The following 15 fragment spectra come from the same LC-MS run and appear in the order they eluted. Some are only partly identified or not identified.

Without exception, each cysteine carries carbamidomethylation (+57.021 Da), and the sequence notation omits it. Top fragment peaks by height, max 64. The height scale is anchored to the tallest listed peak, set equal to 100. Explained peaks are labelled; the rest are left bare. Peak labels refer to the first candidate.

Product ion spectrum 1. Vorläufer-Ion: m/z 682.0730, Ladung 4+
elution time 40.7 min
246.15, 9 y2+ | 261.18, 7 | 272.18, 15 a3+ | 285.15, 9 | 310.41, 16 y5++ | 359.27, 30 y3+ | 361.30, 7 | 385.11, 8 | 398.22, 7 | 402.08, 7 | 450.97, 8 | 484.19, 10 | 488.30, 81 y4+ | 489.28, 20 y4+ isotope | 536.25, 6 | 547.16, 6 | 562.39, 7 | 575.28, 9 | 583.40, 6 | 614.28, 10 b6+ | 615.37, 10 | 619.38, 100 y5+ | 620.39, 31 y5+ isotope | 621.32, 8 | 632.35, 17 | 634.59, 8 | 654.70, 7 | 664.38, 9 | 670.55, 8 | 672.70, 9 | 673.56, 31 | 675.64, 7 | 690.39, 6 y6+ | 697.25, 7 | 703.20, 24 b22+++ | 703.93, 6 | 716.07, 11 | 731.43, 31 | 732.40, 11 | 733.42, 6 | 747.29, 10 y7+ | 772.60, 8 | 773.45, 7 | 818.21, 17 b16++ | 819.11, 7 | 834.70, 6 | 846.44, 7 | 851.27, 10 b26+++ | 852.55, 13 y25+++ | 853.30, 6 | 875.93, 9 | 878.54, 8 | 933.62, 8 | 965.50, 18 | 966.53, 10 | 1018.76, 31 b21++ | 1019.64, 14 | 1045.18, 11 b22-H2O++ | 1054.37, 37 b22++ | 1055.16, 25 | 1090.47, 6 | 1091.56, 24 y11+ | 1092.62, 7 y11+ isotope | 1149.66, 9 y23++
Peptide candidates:
  VAEQEGAHFAASTHVVDGGN(+0.98)GAMELAR | very low
  VAEQ(+0.98)EGAHFAASTHVVDGGNGAMELAR | very low

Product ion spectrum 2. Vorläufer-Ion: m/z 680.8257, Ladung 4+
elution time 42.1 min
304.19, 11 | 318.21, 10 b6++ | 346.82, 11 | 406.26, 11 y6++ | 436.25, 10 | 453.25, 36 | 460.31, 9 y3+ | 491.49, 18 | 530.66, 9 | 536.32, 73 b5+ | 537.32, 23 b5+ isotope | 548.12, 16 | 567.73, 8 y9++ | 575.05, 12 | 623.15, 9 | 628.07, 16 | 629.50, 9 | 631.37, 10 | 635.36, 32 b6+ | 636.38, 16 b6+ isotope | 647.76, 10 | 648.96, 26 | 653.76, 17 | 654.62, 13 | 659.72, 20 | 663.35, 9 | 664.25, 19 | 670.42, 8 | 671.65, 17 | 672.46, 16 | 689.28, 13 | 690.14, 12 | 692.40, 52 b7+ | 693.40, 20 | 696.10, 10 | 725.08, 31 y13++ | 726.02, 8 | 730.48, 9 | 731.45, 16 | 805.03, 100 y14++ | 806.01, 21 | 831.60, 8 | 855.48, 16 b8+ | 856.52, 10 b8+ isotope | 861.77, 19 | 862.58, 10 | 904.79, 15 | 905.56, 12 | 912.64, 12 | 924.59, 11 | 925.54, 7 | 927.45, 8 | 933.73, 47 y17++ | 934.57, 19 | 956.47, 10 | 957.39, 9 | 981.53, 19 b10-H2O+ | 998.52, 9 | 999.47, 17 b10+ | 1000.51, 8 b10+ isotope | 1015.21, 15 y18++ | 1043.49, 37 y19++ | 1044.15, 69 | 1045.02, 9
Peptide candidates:
  HLGNNVGYGSICAAGDHAN(+0.98)TLHWVR | medium

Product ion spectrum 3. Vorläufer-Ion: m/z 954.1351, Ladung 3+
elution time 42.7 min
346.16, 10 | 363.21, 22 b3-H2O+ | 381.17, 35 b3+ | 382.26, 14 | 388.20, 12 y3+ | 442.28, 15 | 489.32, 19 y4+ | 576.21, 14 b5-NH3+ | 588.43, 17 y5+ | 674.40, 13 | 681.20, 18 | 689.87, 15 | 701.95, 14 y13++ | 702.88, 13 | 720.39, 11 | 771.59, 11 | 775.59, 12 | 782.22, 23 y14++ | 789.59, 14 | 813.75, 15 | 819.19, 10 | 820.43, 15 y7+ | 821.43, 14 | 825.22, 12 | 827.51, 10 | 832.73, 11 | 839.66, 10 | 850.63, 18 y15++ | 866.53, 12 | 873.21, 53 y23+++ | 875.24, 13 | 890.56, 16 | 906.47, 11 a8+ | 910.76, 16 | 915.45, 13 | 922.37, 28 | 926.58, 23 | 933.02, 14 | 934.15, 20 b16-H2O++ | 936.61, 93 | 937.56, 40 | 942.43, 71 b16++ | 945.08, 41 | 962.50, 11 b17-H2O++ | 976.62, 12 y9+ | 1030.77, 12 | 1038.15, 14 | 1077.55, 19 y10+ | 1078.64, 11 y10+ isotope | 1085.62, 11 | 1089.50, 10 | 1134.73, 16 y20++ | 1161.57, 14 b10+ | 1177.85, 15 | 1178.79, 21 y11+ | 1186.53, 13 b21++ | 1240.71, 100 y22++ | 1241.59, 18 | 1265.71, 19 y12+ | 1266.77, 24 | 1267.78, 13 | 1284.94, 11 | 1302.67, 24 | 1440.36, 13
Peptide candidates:
  ENHPDVQ(+0.98)INLHCHSTTGVTMVTLQK | low
  ENHPDVQIN(+0.98)LHCHSTTGVTMVTLQK | low

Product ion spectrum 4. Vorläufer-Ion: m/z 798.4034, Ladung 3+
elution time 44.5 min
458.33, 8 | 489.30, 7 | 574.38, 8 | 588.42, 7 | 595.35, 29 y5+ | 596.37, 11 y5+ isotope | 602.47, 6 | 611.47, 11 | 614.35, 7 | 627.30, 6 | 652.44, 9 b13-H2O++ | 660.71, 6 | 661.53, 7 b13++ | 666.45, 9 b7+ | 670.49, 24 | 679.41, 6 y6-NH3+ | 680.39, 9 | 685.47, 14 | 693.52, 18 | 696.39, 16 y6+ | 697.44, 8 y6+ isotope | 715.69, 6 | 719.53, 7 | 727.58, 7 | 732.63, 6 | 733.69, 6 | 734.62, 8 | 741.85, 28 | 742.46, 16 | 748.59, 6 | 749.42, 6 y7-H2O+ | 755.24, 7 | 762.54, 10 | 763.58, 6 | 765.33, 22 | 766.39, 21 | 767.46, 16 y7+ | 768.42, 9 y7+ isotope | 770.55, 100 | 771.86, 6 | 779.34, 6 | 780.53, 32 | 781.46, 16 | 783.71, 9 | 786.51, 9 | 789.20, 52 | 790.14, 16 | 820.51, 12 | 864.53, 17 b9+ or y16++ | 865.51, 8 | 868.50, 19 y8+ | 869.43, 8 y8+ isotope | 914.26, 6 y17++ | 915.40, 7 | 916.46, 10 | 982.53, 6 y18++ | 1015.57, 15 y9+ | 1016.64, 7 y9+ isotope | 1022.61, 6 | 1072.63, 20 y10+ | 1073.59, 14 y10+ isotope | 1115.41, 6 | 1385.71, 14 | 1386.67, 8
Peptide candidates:
  TGGTIHVVVN(+0.98)N(+0.98)QVGFTATPHEGR | very low
  TGGTIHVVVNN(+0.98)Q(+0.98)VGFTATPHEGR | very low
  TGGTIHVVVN(+0.98)NQ(+0.98)VGFTATPHEGR | very low
  TGGTIHVVVNN(+0.98)QVGFTATPHEGR at M+1 | very low

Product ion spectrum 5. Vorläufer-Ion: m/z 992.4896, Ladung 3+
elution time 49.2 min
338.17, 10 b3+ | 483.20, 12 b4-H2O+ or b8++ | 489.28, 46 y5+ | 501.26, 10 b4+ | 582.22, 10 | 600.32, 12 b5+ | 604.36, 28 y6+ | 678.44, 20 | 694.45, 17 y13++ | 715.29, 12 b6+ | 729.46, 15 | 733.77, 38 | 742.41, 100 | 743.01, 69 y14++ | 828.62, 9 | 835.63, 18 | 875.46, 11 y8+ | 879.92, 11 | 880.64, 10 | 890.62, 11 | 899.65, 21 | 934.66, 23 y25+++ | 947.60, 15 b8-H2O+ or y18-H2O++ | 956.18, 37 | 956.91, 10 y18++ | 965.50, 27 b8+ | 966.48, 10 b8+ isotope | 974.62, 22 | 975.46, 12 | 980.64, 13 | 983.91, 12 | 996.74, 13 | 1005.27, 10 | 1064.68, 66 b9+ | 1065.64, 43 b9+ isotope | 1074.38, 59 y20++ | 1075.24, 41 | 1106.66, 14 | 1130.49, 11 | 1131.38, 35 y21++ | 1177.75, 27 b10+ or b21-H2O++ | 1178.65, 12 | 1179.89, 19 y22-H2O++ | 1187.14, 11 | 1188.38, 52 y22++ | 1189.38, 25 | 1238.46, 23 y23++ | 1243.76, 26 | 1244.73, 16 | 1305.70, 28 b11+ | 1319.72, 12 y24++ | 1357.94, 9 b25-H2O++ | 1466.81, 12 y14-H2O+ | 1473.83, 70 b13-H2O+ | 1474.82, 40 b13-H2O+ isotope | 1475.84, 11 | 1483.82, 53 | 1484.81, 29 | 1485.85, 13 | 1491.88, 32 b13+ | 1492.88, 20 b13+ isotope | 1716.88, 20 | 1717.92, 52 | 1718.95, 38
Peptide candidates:
  SSYYVDIHVIQSVPPSNVN(+0.98)RDDTGSPK | low
  SSYYVDIHVIQSVPPSN(+0.98)VNRDDTGSPK | very low

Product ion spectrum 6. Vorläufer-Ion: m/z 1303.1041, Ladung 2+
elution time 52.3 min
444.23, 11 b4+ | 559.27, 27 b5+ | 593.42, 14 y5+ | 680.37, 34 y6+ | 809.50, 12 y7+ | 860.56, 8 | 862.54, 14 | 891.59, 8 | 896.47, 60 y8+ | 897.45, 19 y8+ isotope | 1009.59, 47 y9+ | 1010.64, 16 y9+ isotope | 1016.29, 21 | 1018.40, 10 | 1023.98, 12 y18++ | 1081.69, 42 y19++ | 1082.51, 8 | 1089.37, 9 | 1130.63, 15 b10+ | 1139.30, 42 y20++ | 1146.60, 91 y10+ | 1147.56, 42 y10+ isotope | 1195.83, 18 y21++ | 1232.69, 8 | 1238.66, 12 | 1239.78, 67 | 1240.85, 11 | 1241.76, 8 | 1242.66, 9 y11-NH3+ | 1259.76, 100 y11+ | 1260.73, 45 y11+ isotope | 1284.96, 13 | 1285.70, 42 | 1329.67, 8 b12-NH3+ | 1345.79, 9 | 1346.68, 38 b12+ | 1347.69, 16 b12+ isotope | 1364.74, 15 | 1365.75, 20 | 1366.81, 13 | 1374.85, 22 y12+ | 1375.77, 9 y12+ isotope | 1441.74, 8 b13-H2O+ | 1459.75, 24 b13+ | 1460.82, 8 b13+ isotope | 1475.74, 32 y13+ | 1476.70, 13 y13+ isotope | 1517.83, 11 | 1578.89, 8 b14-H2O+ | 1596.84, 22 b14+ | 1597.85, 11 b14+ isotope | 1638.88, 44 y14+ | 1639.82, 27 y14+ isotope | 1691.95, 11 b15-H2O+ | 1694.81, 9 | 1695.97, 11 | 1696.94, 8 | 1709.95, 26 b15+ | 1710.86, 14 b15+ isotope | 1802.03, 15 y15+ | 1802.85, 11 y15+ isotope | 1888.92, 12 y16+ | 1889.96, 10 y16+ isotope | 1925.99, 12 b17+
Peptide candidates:
  SKIN(+0.98)DGTSYYTDIHLSESGMMVR | high

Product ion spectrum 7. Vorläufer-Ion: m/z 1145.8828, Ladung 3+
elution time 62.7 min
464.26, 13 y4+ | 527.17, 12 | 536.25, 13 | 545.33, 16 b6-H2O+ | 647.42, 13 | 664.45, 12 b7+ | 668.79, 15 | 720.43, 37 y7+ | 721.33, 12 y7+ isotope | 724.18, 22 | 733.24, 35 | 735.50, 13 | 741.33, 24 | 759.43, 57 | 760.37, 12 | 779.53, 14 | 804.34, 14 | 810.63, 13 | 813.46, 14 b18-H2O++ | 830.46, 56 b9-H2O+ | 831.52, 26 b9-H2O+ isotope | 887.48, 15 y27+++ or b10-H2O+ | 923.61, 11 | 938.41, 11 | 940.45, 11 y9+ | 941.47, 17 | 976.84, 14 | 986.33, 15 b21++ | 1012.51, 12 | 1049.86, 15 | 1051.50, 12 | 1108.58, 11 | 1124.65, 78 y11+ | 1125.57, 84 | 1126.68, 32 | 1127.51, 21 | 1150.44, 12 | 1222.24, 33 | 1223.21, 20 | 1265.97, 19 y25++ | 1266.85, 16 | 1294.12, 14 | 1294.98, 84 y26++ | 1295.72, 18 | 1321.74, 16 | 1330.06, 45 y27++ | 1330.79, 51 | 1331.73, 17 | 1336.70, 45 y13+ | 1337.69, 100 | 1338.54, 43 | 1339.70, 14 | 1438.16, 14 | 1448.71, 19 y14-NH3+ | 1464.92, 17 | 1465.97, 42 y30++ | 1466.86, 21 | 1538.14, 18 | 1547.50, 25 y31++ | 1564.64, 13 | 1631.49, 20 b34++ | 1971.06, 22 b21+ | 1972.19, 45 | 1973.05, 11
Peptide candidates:
  GATIYGTLAGSGISADAHDIVQ(+0.98)PDPSGYGQASAMR | medium
  GATIYGTLAGSGISADAHDIVQPDPSGYGQASAMR at M+1 | very low
  GATIYGTLAGSGISADAHDIVQPDPSGYGQ(+0.98)ASAMR | very low

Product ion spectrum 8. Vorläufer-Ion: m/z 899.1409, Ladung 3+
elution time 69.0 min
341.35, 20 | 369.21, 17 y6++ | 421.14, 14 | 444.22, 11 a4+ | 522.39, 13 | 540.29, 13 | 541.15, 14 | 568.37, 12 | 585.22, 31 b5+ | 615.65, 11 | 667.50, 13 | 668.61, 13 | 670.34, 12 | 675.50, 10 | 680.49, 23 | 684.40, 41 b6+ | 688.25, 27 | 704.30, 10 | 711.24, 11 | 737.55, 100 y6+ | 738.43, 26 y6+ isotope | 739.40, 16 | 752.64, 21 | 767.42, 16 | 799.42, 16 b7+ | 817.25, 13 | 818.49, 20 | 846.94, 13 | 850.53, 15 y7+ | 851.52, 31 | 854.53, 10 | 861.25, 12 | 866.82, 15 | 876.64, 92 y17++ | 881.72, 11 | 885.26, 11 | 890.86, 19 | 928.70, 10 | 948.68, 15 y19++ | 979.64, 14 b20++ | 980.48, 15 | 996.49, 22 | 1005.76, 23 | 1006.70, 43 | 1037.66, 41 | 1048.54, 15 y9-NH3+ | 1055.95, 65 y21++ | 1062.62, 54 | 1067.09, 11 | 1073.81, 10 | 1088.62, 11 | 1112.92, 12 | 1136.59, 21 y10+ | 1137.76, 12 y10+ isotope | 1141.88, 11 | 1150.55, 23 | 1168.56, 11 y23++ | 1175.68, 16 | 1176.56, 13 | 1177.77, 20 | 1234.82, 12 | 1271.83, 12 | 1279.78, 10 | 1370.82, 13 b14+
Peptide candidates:
  FPNLLVN(+0.98)GSSGIAVGMATNIPTHNLR at M+1 | medium
  FPNLLVN(+0.98)GSSGIAVGMATN(+0.98)IPTHNLR | very low
  FPNLLVN(+0.98)GSSGIAVGMATNIPTHN(+0.98)LR | very low

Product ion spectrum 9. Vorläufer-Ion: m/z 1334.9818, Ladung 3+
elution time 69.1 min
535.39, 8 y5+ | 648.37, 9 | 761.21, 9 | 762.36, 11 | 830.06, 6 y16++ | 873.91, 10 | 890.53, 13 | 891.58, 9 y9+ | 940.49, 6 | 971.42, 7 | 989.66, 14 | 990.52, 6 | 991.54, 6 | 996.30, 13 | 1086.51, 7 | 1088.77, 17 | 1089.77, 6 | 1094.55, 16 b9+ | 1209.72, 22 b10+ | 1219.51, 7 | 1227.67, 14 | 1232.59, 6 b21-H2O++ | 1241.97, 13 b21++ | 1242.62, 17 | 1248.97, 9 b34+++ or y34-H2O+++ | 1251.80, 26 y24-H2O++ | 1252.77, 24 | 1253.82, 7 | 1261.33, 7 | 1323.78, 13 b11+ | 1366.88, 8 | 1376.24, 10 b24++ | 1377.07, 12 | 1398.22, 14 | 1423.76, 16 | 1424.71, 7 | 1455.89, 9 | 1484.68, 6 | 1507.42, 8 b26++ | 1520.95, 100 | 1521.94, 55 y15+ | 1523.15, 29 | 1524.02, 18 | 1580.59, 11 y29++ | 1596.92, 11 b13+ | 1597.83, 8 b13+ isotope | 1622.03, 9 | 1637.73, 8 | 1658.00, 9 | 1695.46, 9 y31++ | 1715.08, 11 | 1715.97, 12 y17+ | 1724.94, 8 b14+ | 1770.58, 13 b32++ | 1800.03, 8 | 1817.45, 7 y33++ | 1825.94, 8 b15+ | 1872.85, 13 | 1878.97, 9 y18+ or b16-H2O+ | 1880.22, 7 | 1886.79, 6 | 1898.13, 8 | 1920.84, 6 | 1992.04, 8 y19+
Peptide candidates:
  LQQIMDDIHDNCIQTADLYGHPGDYVVGAN(+0.98)IAGFIK | very low
  LQQIMDDIHDN(+0.98)CIQTADLYGHPGDYVVGANIAGFIK | very low
  LQQIMDDIHDNCIQTADLYGHPGDYVVGANIAGFIK at M+1 | very low

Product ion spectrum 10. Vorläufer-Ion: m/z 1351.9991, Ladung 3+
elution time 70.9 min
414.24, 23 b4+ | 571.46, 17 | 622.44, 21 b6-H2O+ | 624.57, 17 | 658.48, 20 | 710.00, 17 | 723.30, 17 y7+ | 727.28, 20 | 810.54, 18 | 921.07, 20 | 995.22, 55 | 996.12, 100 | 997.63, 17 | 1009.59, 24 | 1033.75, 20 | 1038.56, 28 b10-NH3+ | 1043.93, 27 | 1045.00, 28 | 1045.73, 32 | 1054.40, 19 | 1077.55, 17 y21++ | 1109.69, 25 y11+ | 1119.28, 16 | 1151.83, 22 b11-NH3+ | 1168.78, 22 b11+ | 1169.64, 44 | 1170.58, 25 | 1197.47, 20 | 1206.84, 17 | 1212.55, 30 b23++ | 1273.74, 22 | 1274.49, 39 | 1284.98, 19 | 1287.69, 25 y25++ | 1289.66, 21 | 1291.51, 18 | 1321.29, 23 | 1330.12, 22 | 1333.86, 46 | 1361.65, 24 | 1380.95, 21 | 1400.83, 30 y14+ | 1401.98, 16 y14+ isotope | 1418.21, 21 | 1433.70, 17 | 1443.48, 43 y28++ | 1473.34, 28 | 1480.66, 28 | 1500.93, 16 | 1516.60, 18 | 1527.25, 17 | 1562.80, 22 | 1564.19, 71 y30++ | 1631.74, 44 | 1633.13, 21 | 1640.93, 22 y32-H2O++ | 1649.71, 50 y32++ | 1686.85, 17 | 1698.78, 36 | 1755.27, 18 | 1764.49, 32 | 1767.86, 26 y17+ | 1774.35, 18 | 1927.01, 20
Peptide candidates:
  SVQVLIDGDKLPITYGAQ(+0.98)DISAHDDGAYTGEVSGTMLSK at M+1 | medium
  SVQ(+0.98)VLIDGDKLPITYGAQ(+0.98)DISAHDDGAYTGEVSGTMLSK | very low

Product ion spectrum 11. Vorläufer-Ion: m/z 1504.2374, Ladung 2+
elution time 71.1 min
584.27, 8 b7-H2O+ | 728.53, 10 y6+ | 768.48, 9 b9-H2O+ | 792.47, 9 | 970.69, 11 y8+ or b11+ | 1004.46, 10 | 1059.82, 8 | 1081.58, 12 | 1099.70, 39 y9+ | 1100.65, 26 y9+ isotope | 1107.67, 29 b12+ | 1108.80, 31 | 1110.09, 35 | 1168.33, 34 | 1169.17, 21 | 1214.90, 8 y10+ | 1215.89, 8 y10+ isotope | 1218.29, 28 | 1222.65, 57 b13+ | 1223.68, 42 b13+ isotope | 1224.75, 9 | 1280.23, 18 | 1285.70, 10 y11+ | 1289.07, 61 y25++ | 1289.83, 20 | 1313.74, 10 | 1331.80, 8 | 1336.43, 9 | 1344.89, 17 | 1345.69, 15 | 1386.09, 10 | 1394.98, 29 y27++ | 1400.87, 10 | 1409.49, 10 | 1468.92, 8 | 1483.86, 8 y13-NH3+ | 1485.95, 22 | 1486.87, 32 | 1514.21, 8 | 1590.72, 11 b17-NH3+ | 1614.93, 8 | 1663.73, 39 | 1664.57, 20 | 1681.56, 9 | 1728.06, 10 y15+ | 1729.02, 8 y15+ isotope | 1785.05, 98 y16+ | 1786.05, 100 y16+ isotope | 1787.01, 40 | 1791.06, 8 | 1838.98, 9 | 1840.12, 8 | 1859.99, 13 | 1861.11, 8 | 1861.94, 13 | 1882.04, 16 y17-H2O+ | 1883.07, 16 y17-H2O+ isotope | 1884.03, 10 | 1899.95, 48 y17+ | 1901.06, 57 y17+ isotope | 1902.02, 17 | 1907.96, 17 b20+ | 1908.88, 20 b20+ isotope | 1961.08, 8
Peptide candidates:
  SMPDGGGLALAHN(+0.98)GNLTNADELEQLIAQR at M+1 | low
  SMPDGGGLALAHN(+0.98)GNLTN(+0.98)ADELEQLIAQR | very low

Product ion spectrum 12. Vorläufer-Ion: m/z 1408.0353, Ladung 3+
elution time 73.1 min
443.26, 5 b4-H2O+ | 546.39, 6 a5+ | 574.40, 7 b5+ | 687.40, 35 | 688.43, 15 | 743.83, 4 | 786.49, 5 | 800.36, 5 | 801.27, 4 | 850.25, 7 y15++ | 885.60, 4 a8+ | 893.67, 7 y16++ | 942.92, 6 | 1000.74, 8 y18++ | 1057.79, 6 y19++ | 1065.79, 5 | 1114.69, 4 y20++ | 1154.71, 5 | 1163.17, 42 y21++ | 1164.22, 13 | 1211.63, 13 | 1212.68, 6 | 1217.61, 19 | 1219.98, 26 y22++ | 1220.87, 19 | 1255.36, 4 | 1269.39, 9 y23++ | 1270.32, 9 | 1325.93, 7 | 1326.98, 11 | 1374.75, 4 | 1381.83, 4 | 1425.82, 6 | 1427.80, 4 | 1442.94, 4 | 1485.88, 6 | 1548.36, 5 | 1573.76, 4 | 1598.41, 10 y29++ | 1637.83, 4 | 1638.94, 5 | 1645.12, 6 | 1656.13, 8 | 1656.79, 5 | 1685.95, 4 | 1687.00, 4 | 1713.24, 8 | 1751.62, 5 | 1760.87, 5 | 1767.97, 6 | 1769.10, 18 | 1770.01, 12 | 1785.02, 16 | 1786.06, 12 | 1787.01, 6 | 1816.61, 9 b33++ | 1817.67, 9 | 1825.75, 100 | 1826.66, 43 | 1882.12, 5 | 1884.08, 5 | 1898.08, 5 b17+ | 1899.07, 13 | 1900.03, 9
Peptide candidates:
  LLSFLPQNNTEDAQIVNPNNDVSPDESLRDVVPLDTN(+0.98)K | low
  LLSFLPQNNTEDAQIVNPNN(+0.98)DVSPDESLRDVVPLDTNK | very low
  LLSFLPQNNTEDAQIVNPN(+0.98)NDVSPDESLRDVVPLDTNK | very low

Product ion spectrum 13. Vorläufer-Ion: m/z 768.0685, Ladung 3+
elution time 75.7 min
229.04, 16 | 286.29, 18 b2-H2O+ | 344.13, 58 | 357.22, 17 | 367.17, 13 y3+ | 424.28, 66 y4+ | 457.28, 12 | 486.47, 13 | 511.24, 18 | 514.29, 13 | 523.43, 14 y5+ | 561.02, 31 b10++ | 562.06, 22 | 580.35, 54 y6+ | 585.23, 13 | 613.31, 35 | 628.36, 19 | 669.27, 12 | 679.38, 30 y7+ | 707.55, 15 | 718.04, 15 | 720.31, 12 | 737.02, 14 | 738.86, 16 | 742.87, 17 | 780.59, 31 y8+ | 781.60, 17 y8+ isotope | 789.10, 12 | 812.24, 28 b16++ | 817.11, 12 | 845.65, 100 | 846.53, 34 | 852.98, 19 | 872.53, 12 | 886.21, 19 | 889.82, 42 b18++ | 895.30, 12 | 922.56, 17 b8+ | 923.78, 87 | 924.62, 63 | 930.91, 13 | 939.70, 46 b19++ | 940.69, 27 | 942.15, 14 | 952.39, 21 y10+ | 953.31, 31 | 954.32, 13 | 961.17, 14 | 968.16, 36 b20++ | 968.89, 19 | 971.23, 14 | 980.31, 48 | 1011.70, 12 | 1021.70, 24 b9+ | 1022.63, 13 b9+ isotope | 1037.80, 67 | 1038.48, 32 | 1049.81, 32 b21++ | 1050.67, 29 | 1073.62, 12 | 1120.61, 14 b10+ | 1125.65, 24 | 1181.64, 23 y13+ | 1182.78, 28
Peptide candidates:
  RFSFTALVVVGDGN(+0.98)GTVGVGYGK at M+1 | fairly high

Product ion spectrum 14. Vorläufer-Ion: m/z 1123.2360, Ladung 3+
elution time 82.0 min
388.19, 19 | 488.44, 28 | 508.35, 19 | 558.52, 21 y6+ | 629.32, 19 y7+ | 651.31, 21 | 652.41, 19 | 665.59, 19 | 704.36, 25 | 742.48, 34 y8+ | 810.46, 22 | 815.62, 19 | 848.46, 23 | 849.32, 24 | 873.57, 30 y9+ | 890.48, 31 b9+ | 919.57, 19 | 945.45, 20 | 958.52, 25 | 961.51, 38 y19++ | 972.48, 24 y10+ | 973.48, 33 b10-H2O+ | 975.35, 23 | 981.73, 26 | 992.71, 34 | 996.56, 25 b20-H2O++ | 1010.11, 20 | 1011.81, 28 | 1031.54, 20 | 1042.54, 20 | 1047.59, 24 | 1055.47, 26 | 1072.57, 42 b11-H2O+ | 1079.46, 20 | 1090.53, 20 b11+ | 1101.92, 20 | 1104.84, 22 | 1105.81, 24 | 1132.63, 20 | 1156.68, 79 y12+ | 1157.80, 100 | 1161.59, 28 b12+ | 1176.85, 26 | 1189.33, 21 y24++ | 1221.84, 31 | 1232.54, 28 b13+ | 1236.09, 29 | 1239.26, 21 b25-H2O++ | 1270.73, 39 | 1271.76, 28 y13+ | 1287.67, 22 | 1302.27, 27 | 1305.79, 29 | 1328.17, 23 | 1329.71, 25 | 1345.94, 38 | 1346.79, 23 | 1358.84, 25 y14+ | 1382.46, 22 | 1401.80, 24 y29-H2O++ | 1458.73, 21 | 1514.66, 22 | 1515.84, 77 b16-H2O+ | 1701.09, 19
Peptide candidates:
  SFELAN(+0.98)GAVTVAAITSCTNTSN(+0.98)PSVMIAAGLVAK | low
  SFELAN(+0.98)GAVTVAAITSCTN(+0.98)TSNPSVMIAAGLVAK | very low
  SFELAN(+0.98)GAVTVAAITSCTNTSNPSVMIAAGLVAK at M+1 | very low

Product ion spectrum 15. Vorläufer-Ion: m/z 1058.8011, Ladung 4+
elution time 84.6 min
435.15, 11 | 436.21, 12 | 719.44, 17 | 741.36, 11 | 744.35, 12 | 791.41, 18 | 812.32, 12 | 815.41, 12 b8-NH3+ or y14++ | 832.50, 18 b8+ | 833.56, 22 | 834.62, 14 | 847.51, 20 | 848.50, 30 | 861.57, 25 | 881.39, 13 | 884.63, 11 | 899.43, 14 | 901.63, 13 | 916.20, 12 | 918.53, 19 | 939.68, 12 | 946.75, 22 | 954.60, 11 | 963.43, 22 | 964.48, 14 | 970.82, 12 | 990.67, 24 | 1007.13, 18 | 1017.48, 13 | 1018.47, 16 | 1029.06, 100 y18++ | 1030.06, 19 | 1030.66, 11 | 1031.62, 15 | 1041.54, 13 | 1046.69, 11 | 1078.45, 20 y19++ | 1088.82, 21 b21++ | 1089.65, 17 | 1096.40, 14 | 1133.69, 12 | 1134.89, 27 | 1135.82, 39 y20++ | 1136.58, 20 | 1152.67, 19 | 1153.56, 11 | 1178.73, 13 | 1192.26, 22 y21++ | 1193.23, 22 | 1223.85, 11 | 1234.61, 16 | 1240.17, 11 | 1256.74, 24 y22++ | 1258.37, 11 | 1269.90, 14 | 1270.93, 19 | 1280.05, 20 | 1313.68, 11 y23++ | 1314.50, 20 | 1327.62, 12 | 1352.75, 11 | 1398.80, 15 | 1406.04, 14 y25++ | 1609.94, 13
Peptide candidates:
  VFGNDVTVTFAAEAGQLELNVMEPALAQ(+0.98)SLFESIHLLTR | very low

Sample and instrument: The analysed material came from Cutibacterium granulosum DSM 20700. For digestion, trypsin was used. Spectra from Orbitrap Fusion Lumos, fragmentation method CID. MS2 resolution: low (0.5 m/z tolerance).